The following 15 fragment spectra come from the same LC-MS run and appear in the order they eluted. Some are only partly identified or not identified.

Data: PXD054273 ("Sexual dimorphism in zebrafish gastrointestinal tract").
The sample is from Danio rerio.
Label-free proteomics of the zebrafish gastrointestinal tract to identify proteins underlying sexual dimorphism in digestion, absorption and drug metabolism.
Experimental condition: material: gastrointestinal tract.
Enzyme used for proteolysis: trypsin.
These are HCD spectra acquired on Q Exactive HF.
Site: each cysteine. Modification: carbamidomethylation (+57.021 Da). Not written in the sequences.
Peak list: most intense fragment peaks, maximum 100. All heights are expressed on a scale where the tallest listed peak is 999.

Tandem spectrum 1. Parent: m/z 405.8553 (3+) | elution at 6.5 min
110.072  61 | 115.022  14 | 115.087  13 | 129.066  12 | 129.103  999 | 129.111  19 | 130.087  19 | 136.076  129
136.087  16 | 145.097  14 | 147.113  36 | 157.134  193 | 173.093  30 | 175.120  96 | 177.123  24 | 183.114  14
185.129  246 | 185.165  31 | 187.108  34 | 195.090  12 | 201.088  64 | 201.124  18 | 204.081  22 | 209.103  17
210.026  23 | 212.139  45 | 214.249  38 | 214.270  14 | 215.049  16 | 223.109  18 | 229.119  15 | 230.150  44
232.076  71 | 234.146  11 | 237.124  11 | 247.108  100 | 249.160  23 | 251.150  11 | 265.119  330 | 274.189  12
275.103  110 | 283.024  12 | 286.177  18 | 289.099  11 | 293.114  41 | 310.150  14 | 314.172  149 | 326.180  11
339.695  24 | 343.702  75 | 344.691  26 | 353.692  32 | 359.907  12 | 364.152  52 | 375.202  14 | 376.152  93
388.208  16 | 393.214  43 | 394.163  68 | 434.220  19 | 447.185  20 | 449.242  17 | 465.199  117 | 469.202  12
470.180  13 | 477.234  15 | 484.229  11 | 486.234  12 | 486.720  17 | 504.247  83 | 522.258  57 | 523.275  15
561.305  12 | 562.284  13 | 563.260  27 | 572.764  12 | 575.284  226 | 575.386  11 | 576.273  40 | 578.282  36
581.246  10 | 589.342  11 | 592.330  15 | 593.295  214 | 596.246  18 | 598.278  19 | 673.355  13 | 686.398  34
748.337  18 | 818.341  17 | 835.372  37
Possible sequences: {"ATAHSANECVR": "90%"}
Ion assignments: 175.120 y1, 110.072 imm. H, 835.372 y7, 173.093 b2, 563.260 y4, 434.220 y3, 748.337 y6, 209.103 y3-17(2+), 818.341 y7-17, 486.720 y8(2+), 145.097 a2, 274.189 y2, 572.764 y10(2+)

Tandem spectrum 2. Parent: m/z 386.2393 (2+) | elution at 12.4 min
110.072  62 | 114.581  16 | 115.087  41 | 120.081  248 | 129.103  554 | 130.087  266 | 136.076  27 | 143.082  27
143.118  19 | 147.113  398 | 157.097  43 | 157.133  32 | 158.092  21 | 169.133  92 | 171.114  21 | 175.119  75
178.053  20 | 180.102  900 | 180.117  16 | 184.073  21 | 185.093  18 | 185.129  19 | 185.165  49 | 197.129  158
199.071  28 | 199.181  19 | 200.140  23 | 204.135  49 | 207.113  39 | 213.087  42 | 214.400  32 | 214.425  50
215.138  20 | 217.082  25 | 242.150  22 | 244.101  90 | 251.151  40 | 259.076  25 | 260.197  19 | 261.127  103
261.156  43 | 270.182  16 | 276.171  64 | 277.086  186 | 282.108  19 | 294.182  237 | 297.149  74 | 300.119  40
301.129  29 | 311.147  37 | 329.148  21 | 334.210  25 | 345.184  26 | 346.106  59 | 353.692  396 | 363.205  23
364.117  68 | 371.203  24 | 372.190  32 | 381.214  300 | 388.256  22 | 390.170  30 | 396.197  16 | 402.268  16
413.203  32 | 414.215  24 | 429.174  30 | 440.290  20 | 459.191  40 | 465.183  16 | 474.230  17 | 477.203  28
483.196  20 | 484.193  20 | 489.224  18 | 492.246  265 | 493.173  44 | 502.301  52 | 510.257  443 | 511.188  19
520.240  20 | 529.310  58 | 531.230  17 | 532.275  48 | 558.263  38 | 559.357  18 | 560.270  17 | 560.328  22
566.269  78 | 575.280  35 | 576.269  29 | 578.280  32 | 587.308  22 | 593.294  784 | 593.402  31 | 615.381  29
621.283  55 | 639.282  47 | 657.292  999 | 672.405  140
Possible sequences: {"VGLIQNK": "65%"}
Ion assignments: 129.103 a2, 147.113 y1, 130.087 y1-17, 672.405 y6, 502.301 y4, 157.097 b2, 261.156 y2, 372.190 y3-17, 615.381 y5, 371.203 y3-18, 270.182 b3

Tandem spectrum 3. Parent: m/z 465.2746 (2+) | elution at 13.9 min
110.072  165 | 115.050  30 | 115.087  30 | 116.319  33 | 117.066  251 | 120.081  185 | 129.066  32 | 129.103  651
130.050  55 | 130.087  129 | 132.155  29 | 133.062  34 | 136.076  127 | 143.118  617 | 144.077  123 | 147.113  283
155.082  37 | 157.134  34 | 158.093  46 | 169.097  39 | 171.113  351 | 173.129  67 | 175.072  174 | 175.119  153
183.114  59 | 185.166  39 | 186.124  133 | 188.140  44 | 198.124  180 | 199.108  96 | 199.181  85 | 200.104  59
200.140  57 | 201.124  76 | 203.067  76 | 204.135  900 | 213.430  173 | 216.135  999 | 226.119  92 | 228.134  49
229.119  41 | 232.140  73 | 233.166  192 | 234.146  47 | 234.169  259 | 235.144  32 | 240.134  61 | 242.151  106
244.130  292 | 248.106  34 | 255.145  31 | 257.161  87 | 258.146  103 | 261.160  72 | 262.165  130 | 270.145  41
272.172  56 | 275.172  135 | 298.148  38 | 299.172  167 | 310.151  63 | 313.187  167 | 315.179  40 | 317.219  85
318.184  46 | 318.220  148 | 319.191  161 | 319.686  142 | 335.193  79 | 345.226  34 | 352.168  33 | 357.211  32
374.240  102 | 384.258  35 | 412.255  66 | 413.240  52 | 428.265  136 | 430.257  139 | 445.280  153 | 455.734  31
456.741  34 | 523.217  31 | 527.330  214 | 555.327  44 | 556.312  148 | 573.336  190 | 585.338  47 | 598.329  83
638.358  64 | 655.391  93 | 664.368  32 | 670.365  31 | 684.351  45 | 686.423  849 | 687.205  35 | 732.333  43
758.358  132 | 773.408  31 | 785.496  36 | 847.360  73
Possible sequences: {"EKVQAINK": "80%"}
Ion assignments: 129.103 y1-18, 244.130 y2-17, 147.113 y1, 573.336 y5, 445.280 y4, 556.312 b5, 130.087 y1-17, 258.146 b2, 374.240 y3, 261.160 y2, 240.134 b2-18, 270.145 b5-17(2+), 357.211 b3

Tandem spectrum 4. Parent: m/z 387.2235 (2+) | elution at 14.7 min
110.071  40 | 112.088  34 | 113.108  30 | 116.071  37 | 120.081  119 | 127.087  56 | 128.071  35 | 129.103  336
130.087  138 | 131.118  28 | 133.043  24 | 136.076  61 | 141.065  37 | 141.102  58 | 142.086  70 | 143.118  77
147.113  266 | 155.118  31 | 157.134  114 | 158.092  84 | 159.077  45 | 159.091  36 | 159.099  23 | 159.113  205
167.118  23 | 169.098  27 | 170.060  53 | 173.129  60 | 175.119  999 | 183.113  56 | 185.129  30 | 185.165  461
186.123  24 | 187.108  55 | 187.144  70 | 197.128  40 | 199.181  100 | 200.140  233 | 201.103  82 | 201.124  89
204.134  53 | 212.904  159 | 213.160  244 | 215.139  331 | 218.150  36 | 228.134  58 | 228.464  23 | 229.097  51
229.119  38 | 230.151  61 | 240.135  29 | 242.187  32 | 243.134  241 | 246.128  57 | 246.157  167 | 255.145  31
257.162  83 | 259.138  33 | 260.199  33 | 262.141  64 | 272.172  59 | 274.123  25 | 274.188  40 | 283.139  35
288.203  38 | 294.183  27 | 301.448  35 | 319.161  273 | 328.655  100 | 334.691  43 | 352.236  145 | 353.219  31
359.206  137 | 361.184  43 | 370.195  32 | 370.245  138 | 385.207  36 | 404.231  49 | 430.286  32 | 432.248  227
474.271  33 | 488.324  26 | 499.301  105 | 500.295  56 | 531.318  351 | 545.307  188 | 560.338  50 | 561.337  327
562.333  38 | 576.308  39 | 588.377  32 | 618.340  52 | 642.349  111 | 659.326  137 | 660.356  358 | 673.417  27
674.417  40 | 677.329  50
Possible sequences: {"IEVIGDK": "95%"}
Ion assignments: 660.356 y6, 531.318 y5, 129.103 y1-18, 215.139 a2, 319.161 y3, 147.113 y1, 243.134 b2, 432.248 y4, 130.087 y1-17, 642.349 y6-18, 262.141 y2, 385.207 VIGD internal

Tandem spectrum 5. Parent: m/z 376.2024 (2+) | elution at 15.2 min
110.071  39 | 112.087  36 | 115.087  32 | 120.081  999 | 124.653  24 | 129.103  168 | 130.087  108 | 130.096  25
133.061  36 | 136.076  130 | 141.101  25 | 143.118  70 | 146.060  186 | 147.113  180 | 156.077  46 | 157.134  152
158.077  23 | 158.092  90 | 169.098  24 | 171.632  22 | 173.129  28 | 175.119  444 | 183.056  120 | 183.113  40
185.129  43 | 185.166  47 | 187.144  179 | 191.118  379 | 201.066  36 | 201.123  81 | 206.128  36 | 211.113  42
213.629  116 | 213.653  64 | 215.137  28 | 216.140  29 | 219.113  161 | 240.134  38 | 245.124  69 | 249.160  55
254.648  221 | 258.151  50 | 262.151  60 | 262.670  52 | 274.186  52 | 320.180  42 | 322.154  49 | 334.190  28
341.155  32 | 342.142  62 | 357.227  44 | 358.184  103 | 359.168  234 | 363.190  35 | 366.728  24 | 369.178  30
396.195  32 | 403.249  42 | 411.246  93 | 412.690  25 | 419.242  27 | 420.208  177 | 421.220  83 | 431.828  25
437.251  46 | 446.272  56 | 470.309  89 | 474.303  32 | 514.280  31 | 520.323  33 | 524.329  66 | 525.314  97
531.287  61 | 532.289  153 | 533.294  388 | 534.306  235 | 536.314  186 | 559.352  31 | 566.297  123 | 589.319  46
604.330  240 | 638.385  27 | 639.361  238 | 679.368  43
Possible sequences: {"FAIGSEK": "85%"}
Ion assignments: 120.081 imm. F, 533.294 y5, 191.118 a2, 604.330 y6, 147.113 y1, 420.208 y4, 129.103 y1-18, 219.113 b2, 130.087 y1-17, 363.190 y3

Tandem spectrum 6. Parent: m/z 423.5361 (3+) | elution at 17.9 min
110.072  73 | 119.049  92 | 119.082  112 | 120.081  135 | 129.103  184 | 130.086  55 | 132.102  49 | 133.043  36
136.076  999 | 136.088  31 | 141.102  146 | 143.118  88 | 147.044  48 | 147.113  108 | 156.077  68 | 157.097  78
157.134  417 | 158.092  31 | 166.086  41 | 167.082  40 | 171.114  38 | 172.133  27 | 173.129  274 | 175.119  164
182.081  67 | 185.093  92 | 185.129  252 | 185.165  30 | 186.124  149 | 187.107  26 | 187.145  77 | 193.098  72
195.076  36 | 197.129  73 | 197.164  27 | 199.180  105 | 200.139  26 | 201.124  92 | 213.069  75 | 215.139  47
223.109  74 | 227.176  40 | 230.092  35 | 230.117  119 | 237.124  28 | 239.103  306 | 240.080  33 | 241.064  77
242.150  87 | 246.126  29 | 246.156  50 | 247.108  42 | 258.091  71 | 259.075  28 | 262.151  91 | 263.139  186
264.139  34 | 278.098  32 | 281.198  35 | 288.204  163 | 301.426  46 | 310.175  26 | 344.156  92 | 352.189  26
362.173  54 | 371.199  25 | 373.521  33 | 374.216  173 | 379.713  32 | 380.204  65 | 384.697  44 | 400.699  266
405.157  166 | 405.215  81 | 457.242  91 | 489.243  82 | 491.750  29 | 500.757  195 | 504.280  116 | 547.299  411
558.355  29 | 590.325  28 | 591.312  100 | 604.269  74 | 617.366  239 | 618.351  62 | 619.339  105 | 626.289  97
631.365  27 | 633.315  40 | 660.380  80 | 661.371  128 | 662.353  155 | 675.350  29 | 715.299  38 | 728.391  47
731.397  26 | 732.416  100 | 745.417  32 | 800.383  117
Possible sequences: not identified

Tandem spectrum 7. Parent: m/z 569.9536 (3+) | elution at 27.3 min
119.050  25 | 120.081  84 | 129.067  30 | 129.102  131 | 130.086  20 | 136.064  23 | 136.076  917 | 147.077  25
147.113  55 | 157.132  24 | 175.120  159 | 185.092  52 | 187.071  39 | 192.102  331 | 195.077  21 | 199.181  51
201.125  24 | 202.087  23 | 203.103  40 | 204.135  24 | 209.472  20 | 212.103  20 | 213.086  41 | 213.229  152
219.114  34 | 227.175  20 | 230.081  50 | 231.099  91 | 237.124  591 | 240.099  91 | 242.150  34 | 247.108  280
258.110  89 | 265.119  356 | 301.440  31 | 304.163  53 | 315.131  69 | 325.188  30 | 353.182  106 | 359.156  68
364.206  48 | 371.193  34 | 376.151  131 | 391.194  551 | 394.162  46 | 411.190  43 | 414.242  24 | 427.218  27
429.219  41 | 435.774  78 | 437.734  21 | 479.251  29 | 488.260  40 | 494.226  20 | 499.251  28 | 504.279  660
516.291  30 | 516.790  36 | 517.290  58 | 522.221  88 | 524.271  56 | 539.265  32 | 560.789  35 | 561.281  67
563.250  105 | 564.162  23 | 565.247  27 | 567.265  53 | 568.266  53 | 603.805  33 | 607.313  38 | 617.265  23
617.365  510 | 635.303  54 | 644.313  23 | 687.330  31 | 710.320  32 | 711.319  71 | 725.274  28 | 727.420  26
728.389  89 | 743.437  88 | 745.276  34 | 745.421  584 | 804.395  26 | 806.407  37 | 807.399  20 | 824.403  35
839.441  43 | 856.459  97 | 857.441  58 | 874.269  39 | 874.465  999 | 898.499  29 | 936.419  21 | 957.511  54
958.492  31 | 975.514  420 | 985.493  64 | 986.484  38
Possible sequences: no confident match
A peptide near this m/z would explain some peaks: YTEQLISER (2+, m/z 569.79): 175.120 y1, 265.119 b2, 304.163 y2, 391.194 y3, 394.162 b3, 504.279 y4, 522.221 b4, 617.365 y5, 635.303 b5, 745.421 y6, 874.465 y7, 975.514 y8

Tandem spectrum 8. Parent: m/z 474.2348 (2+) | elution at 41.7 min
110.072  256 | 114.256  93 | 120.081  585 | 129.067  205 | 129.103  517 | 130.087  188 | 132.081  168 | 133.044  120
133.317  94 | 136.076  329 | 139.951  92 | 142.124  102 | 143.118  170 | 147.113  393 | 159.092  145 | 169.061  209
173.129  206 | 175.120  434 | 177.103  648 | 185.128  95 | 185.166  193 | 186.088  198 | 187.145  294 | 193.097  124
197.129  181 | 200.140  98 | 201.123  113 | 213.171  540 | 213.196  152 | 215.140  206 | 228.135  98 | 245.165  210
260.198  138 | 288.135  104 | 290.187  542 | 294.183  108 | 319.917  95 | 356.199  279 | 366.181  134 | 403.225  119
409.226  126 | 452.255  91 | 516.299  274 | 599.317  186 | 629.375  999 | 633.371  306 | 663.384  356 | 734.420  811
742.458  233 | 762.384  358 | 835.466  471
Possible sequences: {"GQYFSAFK": "85%"}
Ion assignments: 120.081 imm. F, 129.103 y1-18, 147.113 y1, 762.384 y6, 136.076 imm. Y, 169.061 b2-17, 186.088 b2, 130.087 y1-17, 599.317 y5, 294.183 y2, 452.255 y4

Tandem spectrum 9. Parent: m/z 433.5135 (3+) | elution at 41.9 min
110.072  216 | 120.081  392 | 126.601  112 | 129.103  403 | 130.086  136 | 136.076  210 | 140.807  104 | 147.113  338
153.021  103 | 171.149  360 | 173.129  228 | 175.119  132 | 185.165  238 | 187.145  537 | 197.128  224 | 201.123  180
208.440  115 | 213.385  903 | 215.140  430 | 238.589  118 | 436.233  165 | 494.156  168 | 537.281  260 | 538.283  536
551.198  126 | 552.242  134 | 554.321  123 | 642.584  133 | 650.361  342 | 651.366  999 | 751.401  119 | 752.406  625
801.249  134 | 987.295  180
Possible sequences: not identified

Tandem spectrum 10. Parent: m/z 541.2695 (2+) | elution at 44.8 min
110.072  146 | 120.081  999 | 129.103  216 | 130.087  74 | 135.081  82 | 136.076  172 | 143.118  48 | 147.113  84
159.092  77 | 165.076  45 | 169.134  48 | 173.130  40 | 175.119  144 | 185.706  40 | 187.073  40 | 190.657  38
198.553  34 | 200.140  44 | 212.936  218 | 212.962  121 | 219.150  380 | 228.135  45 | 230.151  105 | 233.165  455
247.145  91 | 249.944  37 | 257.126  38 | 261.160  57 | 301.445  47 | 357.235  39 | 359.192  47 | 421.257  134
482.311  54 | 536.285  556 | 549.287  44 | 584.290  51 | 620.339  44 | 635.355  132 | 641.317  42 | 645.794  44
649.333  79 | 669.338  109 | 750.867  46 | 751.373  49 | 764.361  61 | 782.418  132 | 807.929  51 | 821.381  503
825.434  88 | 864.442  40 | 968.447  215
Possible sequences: {"LFGDSWQTK": "90%"}
Ion assignments: 120.081 imm. F, 821.381 y7, 233.165 a2, 129.103 y1-18, 968.447 y8, 230.151 y2-18, 147.113 y1, 649.333 y5, 159.092 imm. W, 130.087 y1-17, 764.361 y6, 261.160 b2, 359.192 y3-17

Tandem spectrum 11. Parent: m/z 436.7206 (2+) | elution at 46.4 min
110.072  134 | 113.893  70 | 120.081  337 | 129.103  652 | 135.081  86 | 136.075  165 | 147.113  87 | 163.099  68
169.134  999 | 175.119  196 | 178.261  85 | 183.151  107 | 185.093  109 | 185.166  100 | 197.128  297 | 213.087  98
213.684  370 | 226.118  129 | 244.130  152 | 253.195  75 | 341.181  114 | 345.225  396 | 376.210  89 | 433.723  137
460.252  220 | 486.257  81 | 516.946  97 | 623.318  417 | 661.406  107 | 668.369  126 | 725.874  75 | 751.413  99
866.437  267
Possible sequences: not identified

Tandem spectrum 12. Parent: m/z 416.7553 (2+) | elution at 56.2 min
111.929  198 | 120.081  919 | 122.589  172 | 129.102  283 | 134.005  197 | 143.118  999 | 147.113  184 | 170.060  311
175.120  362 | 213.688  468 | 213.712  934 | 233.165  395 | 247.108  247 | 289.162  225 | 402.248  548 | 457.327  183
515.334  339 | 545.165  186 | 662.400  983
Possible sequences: {"GIFLLNR": "95%"}
Ion assignments: 143.118 a2, 662.400 y5, 120.081 imm. F, 402.248 y3, 175.120 y1, 515.334 y4, 289.162 y2

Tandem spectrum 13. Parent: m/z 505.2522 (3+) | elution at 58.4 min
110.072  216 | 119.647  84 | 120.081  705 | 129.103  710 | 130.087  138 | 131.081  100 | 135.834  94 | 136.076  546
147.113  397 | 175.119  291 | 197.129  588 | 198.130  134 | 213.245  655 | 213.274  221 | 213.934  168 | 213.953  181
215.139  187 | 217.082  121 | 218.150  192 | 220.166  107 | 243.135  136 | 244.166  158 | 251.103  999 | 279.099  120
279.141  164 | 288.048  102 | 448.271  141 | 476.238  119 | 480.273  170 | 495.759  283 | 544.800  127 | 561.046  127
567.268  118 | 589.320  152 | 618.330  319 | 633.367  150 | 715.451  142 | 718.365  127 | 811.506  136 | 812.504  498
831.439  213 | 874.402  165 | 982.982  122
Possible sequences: {"DYFEKLELEEAK": "99%"}
Ion assignments: 251.103 a2, 129.103 y1-18, 120.081 imm. F, 136.076 imm. Y, 147.113 y1, 618.330 y10(2+), 831.439 y7, 218.150 y2, 215.139 LE-28 internal, 480.273 y8(2+), 589.320 y5, 130.087 y1-17, 243.135 LE internal, 718.365 y6, 544.800 y9(2+), 279.099 b2, 476.238 y4

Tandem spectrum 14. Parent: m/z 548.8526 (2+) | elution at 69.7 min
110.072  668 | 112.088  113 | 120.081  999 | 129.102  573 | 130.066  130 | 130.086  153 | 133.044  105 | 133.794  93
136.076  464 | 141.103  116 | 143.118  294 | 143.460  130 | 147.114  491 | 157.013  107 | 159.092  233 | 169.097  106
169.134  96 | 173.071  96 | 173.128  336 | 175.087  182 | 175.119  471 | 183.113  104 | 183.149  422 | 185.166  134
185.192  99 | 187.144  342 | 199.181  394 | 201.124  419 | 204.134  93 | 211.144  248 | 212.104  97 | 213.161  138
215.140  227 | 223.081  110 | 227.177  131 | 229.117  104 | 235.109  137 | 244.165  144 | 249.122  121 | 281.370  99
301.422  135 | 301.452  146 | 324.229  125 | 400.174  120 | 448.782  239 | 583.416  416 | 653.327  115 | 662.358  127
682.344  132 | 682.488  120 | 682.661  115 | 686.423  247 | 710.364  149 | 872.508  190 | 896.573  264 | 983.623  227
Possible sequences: {"LSDVVPLILK": "85%"}
Ion assignments: 129.102 y1-18, 147.114 y1, 201.124 b2, 583.416 y5, 173.128 a2, 896.573 y8, 983.623 y9, 130.086 y1-17, 324.229 PLI internal, 682.488 y6, 183.113 b2-18

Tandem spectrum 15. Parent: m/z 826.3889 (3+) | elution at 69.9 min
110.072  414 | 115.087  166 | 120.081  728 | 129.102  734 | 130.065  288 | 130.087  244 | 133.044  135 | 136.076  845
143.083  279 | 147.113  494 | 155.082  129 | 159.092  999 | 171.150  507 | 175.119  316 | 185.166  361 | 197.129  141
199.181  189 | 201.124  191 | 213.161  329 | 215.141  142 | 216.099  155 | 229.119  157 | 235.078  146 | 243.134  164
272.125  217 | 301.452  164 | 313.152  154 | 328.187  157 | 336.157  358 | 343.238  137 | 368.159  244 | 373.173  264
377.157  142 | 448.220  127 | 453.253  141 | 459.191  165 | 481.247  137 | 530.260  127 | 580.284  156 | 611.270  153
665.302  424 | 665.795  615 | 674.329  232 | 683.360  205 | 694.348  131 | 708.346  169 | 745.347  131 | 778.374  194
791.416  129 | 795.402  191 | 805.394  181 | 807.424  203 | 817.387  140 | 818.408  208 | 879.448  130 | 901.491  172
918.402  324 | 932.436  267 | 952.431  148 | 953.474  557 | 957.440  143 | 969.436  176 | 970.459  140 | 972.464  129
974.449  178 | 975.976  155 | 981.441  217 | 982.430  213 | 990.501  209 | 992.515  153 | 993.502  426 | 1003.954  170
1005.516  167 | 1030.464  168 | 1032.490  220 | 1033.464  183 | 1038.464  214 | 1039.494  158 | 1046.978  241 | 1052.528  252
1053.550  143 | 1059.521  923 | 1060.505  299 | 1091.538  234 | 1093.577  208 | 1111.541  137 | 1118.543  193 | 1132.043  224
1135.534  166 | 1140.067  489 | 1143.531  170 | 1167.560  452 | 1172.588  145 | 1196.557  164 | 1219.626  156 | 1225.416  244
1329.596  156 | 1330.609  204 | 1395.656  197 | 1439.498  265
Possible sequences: no reliable match